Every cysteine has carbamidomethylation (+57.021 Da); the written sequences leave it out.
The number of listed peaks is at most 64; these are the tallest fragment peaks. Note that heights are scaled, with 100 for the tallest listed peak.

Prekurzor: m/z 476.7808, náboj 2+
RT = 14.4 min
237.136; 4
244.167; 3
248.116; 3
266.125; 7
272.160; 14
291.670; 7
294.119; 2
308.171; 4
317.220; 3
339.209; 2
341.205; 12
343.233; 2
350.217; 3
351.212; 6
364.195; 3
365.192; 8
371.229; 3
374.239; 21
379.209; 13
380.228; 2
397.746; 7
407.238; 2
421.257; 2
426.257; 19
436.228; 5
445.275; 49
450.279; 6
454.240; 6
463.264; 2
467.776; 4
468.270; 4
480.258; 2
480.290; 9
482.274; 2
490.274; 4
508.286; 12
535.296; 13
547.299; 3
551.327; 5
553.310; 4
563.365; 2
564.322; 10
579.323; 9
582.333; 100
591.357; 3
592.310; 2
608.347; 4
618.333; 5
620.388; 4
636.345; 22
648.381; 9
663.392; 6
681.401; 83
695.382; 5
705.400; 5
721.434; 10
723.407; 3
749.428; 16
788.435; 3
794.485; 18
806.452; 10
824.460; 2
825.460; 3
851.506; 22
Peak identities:
| m/z | ion |
|---|---|
| 237.136 | internal-VH |
| 244.167 | a3 |
| 266.125 | internal-HAG |
| 272.160 | b3 |
| 291.670 | y6 2+ |
| 308.171 | internal-VHA |
| 317.220 | y3 |
| 341.205 | y7 2+ |
| 343.233 | a4 |
| 350.217 | internal-IVH |
| 365.192 | internal-VHAG |
| 371.229 | b4 |
| 374.239 | y4 |
| 379.209 | internal-HAGI |
| 397.746 | y8 2+ |
| 407.238 | internal-GIVH |
| 421.257 | internal-IVHA |
| 426.257 | y9 2+ |
| 445.275 | y5 |
| 467.776 | p-H2O 2+ |
| 468.270 | p-NH3 2+ |
| 480.290 | a5 |
| 490.274 | b5-H2O |
| 508.286 | b5 |
| 551.327 | a6 |
| 579.323 | b6 |
| 582.333 | y6 |
| 608.347 | a7 |
| 618.333 | b7-H2O |
| 636.345 | b7 |
| 681.401 | y7 |
| 721.434 | a8 |
| 749.428 | b8 |
| 788.435 | b9-H2O |
| 794.485 | y8 |
| 806.452 | b9 |
| 851.506 | y9 |
Possible peptides:
1) TGIVHAGIGK - 99%
Mods: none; Chemical formula: C42H73N13O12; Precursor mass error: -3.3 ppm; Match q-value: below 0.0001; Observed mass: 951.547 Da

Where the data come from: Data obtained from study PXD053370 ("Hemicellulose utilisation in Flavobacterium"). Biological source: Flavobacterium sp. F52. The sample: strain: DSM2064 (UW101); material: whole cells; medium: minimal A medium with glucose. The digest was prepared with trypsin. Spectra from Orbitrap Fusion.